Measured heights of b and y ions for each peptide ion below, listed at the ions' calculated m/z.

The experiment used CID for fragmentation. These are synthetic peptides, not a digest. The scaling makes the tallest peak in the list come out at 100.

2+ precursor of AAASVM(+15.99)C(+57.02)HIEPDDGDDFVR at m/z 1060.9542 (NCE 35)
```
400.219: 0.23 b5
421.256: 12.42 y3
479.218: 0.60 b9++
518.223: 1.64 y9++
536.283: 20.95 y4
547.254: 1.96 b6
592.265: 1.08 b11++
639.286: 0.92 y11++
649.779: 0.51 b12++
651.310: 2.39 y5
707.285: 3.12 b7
707.292: 3.12 b13++
707.815: 3.12 y12++
708.331: 63.38 y6
735.803: 1.53 b14++
793.317: 0.83 b15++
823.358: 31.32 y7
844.344: 12.95 b8
861.348: 5.04 y14++
910.883: 4.38 y15++
924.364: 2.04 b17++
938.385: 4.78 y8
954.399: 14.94 y16++
957.428: 32.06 b9
989.917: 8.41 y17++
1025.436: 9.69 y18++
1035.438: 100.00 y9
1086.471: 50.24 b10
1164.480: 42.33 y10
1183.523: 1.14 b11
1277.564: 14.67 y11
1298.550: 16.76 b12
1413.577: 30.35 b13
1414.623: 26.68 y12
1470.599: 0.09 b14
1574.654: 8.41 y13
1585.626: 9.52 b15
1700.653: 6.66 b16
1721.689: 3.31 y14
1820.758: 0.16 y15
1847.721: 1.43 b17
1907.790: 0.50 y16
1946.790: 3.31 b18
```

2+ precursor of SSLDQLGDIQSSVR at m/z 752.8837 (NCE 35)
```
274.187: 1.47 y2
288.155: 1.11 b3
361.219: 6.05 y3
403.182: 4.18 b4
431.225: 0.63 y8++
448.251: 28.08 y4
531.241: 7.06 b5
551.796: 3.48 y10++
576.310: 28.83 y5
609.310: 10.82 y11++
644.325: 28.91 b6
665.852: 10.16 y12++
689.394: 17.69 y6
701.346: 5.61 b7
709.368: 2.66 y13++
804.421: 14.44 y7
816.373: 8.14 b8
861.442: 100.00 y8
929.457: 14.18 b9
974.527: 32.15 y9
1057.516: 12.12 b10
1102.585: 8.86 y10
1144.548: 5.34 b11
1217.612: 8.56 y11
1231.580: 1.31 b12
1330.649: 3.67 b13
1330.696: 3.67 y12
```

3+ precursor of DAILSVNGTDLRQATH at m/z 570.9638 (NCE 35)
```
187.071: 2.74 b2
257.124: 0.16 y2
300.155: 13.09 b3
306.664: 0.10 y5++
328.162: 0.16 y3
363.206: 1.66 y6++
413.239: 6.09 b4
420.720: 0.96 y7++
456.220: 0.77 y4
471.244: 2.25 y8++
499.754: 2.58 y9++
500.271: 3.79 b5
556.776: 8.58 y10++
599.340: 0.98 b6
606.310: 13.32 y11++
612.321: 0.52 y5
628.336: 0.46 b12++
649.826: 31.57 y12++
692.365: 0.33 b13++
706.368: 100.00 y13++
713.383: 0.96 b7
725.405: 0.58 y6
727.884: 0.42 b14++
762.910: 14.73 y14++
770.404: 0.56 b8
778.407: 1.09 b15++
798.429: 0.39 y15++
840.432: 0.10 y7
871.452: 0.29 b9
941.480: 0.06 y8
986.479: 0.81 b10
998.501: 0.06 y9
1099.563: 0.05 b11
```

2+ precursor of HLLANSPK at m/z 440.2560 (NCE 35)
```
147.113: 7.46 y1
218.139: 1.65 b4++
223.124: 29.22 y4++
244.166: 14.00 y2
251.150: 60.99 b2
275.161: 1.60 b5++
315.184: 1.29 y6++
331.198: 6.85 y3
364.234: 6.04 b3
367.203: 4.03 b7++
371.727: 4.26 y7++
435.271: 0.93 b4
445.241: 4.05 y4
516.278: 32.59 y5
549.314: 9.16 b5
629.362: 100.00 y6
636.346: 14.94 b6
733.399: 9.92 b7
742.446: 30.76 y7
```

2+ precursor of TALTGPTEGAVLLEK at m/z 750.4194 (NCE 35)
```
276.155: 4.30 y2
286.176: 6.45 b3
365.229: 0.35 y7++
387.224: 14.51 b4
389.239: 9.52 y3
429.750: 0.06 y8++
444.245: 12.04 b5
502.324: 17.47 y4
528.800: 7.80 y10++
541.298: 0.55 b6
557.311: 5.73 y11++
601.392: 6.99 y5
607.835: 41.26 y12++
642.346: 1.69 b7
664.377: 87.11 y13++
672.429: 3.69 y6
699.896: 2.42 y14++
729.451: 31.23 y7
771.388: 6.90 b8
828.410: 1.83 b9
858.493: 6.00 y8
899.447: 3.67 b10
959.541: 2.29 y9
998.515: 10.28 b11
1056.594: 87.11 y10
1111.599: 7.97 b12
1113.615: 100.00 y11
1214.663: 48.56 y12
1224.683: 8.34 b13
1327.747: 3.41 y13
1353.726: 4.26 b14
```

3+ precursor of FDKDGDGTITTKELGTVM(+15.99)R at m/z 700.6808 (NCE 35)
```
211.115: 0.16 y3++
263.103: 2.87 b2
282.127: 0.15 b5++
290.150: 0.62 y5++
322.154: 2.21 y2
346.692: 0.09 y6++
368.151: 0.12 b7++
391.198: 4.40 b3
411.213: 0.60 y7++
418.675: 0.52 b8++
421.223: 3.71 y3
475.217: 6.19 b9++
475.260: 6.19 y8++
506.225: 17.60 b4
522.270: 8.91 y4
525.741: 8.95 b10++
525.784: 8.95 y9++
563.246: 2.47 b5
576.264: 8.88 b11++
576.308: 8.88 y10++
579.292: 50.81 y5
632.850: 6.54 y11++
640.312: 13.06 b12++
678.273: 27.60 b6
683.374: 7.17 y12++
692.376: 19.87 y6
704.833: 4.23 b13++
711.885: 26.61 y13++
735.294: 2.37 b7
761.375: 19.61 b14++
769.398: 4.56 y14++
789.886: 7.59 b15++
797.909: 33.40 y15++
821.419: 54.33 y7
836.342: 8.96 b8
840.410: 3.43 b16++
855.422: 100.00 y16++
919.470: 29.98 y17++
949.426: 23.01 b9
949.514: 23.01 y8
963.462: 3.05 b18++
976.983: 3.19 y18++
1050.474: 13.75 b10
1050.561: 13.75 y9
1151.521: 14.03 b11
1151.609: 14.03 y10
1264.693: 0.72 y11
1279.616: 2.81 b12
1365.741: 0.05 y12
1408.659: 0.15 b13
1422.762: 0.53 y13
1594.811: 0.03 y15
1709.837: 0.03 y16
1778.881: 0.03 b17
```

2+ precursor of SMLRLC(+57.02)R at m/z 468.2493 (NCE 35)
```
175.119: 52.78 y1
219.080: 41.06 b2
244.636: 7.78 b4++
301.178: 13.39 b5++
302.671: 9.79 y4++
332.164: 8.50 b3
335.150: 33.54 y2
359.213: 31.03 y5++
381.193: 11.64 b6++
424.733: 19.17 y6++
448.234: 93.75 y3
488.265: 40.82 b4
601.349: 42.77 b5
604.335: 7.50 y4
717.419: 9.20 y5
761.380: 100.00 b6
848.459: 0.86 y6
```

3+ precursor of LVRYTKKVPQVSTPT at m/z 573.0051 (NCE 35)
```
185.134: 0.18 b3++
213.160: 0.07 b2
217.118: 10.63 y2
266.666: 0.05 b4++
317.190: 0.03 b5++
318.166: 1.20 y3
369.261: 1.97 b3
381.237: 0.20 b6++
405.198: 1.17 y4
445.285: 1.95 b7++
478.774: 0.26 y9++
494.819: 10.64 b8++
504.266: 0.98 y5
532.324: 0.20 b4
543.345: 1.48 b9++
593.346: 0.12 y11++
607.374: 2.31 b10++
632.325: 0.53 y6
633.372: 0.24 b5
656.909: 10.09 b11++
700.425: 8.09 b12++
729.378: 5.27 y7
750.948: 100.00 b13++
761.467: 1.00 b6
799.475: 1.39 b14++
802.462: 0.14 y14++
828.446: 0.31 y8
889.562: 0.13 b7
956.541: 0.15 y9
988.630: 0.67 b8
```

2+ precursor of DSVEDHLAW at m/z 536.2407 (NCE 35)
```
203.066: 4.75 b2
205.097: 47.56 y1
276.134: 6.12 y2
302.135: 4.87 b3
321.156: 0.14 y5++
342.135: 0.68 b6++
385.677: 0.94 y6++
389.218: 1.73 y3
398.677: 0.92 b7++
431.177: 3.54 b4
434.196: 3.44 b8++
435.211: 11.66 y7++
478.727: 6.48 y8++
526.277: 0.91 y4
546.204: 0.67 b5
641.304: 8.34 y5
683.263: 1.73 b6
770.347: 23.16 y6
796.347: 9.23 b7
867.384: 100.00 b8
869.415: 11.88 y7
```